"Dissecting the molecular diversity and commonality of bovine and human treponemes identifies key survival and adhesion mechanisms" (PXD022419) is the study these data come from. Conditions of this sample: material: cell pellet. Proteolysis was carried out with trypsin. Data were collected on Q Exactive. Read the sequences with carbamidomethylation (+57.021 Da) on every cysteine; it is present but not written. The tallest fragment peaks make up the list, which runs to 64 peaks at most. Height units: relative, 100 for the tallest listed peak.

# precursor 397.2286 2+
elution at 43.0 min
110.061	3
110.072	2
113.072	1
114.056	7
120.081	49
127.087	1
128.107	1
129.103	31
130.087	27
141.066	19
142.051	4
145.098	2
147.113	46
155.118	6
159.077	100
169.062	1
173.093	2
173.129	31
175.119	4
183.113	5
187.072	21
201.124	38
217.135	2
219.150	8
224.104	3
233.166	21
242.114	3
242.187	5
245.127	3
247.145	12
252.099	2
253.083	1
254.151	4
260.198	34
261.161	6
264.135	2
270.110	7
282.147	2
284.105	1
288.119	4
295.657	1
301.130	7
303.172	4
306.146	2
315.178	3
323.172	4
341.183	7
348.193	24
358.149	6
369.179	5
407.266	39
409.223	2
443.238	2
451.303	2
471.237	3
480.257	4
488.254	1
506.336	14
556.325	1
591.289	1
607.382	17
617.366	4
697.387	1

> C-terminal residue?
Residue: lysine (K).

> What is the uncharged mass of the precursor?
Mass (neutral) 792.443 Da, computed as (m/z − 1.00728) × 2.

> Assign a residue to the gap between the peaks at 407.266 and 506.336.
The separation is 99.070, consistent with valine (V) at residue mass 99.068.

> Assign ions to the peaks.
| m/z | ion |
|---|---|
| 147.113 | y1 +K |
| 260.198 | y2 +L |
| 407.266 | y3 +F |
| 506.336 | y4 +V |
| 607.382 | y5 +T |
| 187.072 | b2 +DA |
| 288.119 | b3 +T |
| 129.103 | y1-H2O |
| 130.087 | y1-NH3 |
| 242.187 | y2-H2O |
| 169.062 | b2-H2O |
| 270.110 | b3-H2O |
| 369.179 | b4-H2O |
| 159.077 | a2 |
| 145.098 | int(AT-CO) |
| 173.093 | int(AT) |
| 173.129 | int(TV-CO) |
| 183.113 | int(TV-H2O) |
| 201.124 | int(TV) |
| 219.150 | int(VF-CO) |
| 233.166 | int(FL-CO) |
| 247.145 | int(VF) |
| 261.161 | int(FL) |
| 348.193 | int(TVF) |
| 120.081 | F immonium |

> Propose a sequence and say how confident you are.
DATVFLK
Match probability: 0.99

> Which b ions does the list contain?
b2 and b3.

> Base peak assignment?
Peak m/z 159.077 -> a2: the first 2 residues (DA), charge 1+, minus CO.

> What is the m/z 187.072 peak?
The ion b2 gives the peak at m/z 187.072; it corresponds to the first 2 residues (DA), charge 1+.

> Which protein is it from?
Large ribosomal subunit protein uL3 (rplC, A0A0B7H2S9, Treponema phagedenis), residues 194 to 200; number of other genes with the same peptide: 1.